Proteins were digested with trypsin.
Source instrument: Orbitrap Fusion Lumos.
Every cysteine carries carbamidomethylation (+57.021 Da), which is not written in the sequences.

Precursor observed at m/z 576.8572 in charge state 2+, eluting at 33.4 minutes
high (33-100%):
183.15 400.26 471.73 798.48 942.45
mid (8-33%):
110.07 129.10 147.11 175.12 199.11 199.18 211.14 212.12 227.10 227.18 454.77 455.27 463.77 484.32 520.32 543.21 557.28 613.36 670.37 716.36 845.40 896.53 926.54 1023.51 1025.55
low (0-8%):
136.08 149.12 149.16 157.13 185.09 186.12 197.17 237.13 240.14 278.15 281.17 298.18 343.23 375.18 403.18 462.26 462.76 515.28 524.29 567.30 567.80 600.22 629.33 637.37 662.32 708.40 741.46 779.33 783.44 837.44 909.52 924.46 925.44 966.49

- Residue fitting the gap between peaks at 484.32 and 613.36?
  Observed difference: 129.04. Matching residue: glutamate (E). Residue mass: 129.04.

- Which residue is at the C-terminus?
  Arginine (R).

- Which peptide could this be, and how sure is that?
  LLQGKEPVIR
Assignment confidence: secure

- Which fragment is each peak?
  175.12 (y(1)) | 484.32 (y(4)) | 613.36 (y(5)) | 741.46 (y(6)) | 798.48 (y(7)) | 926.54 (y(8)) | 463.77 (y(8)(2+)) | 520.32 (y(9)(2+)) | 227.18 (b(2)) | 909.52 (y(8)-NH3) | 454.77 (y(8)-H2O(2+)) | 455.27 (y(8)-NH3(2+)) | 199.18 (a(2))
Another precursor seems to contribute: KGEEALFTTR, 2+, precursor 576.31. Ions: 186.12 (b(2)) | 524.29 (y(4)) | 637.37 (y(5)) | 708.40 (y(6)) | 837.44 (y(7)) | 966.49 (y(8)) | 1023.51 (y(9))